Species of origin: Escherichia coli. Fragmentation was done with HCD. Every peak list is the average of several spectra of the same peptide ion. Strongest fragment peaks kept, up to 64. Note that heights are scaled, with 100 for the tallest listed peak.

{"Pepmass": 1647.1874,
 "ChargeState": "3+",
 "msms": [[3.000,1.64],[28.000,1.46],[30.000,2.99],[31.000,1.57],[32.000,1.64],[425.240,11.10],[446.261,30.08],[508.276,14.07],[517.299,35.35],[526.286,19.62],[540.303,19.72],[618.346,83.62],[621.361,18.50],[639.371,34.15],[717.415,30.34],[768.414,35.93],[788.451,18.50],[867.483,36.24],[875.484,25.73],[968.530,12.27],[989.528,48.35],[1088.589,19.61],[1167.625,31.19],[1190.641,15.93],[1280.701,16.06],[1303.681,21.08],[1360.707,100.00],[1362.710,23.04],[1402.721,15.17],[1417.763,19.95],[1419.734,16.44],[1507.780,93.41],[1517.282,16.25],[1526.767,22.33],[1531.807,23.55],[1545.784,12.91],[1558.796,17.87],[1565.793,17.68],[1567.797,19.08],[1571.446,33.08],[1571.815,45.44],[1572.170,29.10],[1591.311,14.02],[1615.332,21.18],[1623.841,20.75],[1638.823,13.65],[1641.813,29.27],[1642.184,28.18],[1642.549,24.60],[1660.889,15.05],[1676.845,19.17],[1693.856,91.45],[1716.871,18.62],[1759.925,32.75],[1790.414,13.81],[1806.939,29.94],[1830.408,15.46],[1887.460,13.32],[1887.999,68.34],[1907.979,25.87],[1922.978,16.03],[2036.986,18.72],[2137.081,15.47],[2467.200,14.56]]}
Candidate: LDPVTLEVTQAIHNDLKPFGATINNTTQTLWFGNTVNSAVTAIDAK
Match probability: 99%
Chemical formula: C220H348N58O71 | Monoisotopic mass: 4938.5403 Da | Backbone bonds with an ion: 27 of 45
Assignments: b4 at 425.240; y4 at 446.261; b5-H2O at 508.276; y5 at 517.299; b5 at 526.286; int PVTLE at 540.303; y6 at 618.346; b6-H2O at 621.361; b6 at 639.371; y7 at 717.415; b7 at 768.414; y8 at 788.451; b8 at 867.483; y9 at 875.484; b9 at 968.530; y10 at 989.528; y11 at 1088.589; b11 at 1167.625; b12 at 1280.701; y13 at 1303.681; y14 at 1360.707; b13 at 1417.763; y15 at 1507.780; y29++ at 1526.767; b14 at 1531.807; b29-NH3++ at 1558.796; b30-NH3++ at 1615.332; b30++ at 1623.841; y16-NH3 at 1676.845; y16 at 1693.856; b16 at 1759.925; b32++ at 1790.414; y17 at 1806.939; y34++ at 1830.408; b17 at 1887.999; y18 at 1907.979; y20 at 2137.081